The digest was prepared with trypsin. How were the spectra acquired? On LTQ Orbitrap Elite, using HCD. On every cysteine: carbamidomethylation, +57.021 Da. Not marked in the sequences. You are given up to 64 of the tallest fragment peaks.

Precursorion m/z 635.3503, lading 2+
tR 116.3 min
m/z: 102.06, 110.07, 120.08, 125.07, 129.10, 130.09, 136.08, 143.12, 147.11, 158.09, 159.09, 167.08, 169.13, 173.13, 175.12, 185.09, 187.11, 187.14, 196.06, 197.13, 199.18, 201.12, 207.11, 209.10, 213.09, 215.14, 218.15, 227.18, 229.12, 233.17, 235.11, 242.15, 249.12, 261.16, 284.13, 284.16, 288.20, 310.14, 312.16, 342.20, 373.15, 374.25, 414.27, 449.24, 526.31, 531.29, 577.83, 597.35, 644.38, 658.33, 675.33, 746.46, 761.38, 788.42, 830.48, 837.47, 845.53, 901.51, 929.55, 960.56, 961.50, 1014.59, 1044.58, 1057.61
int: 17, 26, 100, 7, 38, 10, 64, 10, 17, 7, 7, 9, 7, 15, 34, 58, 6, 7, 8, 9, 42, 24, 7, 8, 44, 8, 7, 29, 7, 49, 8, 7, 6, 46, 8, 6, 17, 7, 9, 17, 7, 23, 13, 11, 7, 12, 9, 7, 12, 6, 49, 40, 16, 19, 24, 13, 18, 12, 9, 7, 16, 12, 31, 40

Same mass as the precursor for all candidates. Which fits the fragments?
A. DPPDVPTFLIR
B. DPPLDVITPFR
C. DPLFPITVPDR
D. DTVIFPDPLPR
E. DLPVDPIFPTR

Which one? A, DPPDVPTFLIR. b and y ions with a match: 9 for A, 6 for B, 4 for C, 2 for D and 3 for E.

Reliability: 99%
Ions assigned: 120.08 is imm(F), 158.09 is y1-17, 175.12 is y1, 185.09 is a2, 213.09 is b2, 288.20 is y2, 310.14 is b3, 312.16 is internal PDV, 374.25 is internal FLI, 577.83 is y10(2+), 746.46 is y6, 845.53 is y7, 960.56 is y8, 1057.61 is y9